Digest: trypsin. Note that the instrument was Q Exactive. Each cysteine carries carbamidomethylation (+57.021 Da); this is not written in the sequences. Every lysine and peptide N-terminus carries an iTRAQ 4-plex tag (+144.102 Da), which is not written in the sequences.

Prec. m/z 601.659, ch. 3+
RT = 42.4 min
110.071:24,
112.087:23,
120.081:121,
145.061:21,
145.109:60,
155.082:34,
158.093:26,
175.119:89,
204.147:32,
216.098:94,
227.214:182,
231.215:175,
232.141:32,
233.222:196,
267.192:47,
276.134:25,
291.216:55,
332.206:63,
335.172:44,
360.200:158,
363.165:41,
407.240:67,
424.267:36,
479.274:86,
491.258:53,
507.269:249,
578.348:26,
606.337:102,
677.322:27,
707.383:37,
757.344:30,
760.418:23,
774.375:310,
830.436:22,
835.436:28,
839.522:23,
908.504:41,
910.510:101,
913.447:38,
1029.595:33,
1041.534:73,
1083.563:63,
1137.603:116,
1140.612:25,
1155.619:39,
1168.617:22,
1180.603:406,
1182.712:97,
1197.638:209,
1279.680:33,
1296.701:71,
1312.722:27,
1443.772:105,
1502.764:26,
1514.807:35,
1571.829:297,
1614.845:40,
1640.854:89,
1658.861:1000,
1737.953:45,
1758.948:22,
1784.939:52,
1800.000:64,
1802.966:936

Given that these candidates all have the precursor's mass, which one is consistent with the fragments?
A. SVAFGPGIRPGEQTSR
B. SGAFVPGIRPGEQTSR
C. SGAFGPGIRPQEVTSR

SGAFVPGIRPGEQTSR, labeled B. Matched ions (b and y): 11 for A, 16 for B and 8 for C.

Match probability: 99%
Matched peaks: 112.087 -> imm R-NH3; 120.081 -> imm F; 145.109 -> tag ion; 158.093 -> y1-NH3; 175.119 -> y1; 204.147 -> a1; 232.141 -> b1; 276.134 -> internal GAF; 332.206 -> a3; 360.200 -> b3; 424.267 -> internal PGIR; 479.274 -> a4; 491.258 -> y4; 507.269 -> b4; 606.337 -> b5; 677.322 -> y6; 757.344 -> y7-NH3; 760.418 -> b7; 774.375 -> y7; 913.447 -> y8-NH3; 1029.595 -> b9; 1083.563 -> y10-NH3; 1180.603 -> y11-NH3; 1197.638 -> y11; 1279.680 -> y12-NH3; 1296.701 -> y12; 1312.722 -> b12; 1443.772 -> y13; 1514.807 -> y14; 1571.829 -> y15; 1802.966 -> parent